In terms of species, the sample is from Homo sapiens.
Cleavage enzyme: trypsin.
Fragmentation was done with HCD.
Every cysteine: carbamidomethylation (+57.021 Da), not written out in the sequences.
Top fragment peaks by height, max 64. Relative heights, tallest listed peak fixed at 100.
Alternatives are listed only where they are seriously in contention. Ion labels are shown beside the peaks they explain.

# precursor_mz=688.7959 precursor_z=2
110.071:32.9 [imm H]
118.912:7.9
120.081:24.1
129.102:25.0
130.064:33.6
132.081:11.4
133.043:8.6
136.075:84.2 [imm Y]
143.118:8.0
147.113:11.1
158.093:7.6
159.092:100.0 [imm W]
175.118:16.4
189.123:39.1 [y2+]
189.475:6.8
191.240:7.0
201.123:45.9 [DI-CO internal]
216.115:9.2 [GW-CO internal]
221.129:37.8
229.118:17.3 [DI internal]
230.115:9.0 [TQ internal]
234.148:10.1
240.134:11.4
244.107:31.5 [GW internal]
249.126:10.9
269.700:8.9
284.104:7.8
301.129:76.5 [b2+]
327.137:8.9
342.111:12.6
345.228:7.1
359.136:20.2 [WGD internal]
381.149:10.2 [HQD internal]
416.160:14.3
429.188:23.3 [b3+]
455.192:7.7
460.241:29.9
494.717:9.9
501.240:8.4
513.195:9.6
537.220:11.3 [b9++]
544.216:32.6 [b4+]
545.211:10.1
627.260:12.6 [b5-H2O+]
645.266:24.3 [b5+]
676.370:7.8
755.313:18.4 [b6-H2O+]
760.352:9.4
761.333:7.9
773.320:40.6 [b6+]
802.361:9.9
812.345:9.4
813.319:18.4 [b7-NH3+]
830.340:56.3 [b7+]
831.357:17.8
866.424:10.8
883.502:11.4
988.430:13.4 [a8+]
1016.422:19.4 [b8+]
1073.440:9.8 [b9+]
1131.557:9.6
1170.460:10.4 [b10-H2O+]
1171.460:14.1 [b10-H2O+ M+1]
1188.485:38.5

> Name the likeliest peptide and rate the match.
YHQDTQGWGDIG
Reliability: confident

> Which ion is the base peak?
m/z 159.092 = imm W; the immonium ion of tryptophan.

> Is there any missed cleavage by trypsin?
Missed sites: 0.

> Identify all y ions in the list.
y2.

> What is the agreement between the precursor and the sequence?
The computed m/z is 688.7969; the error is therefore -1.5 ppm.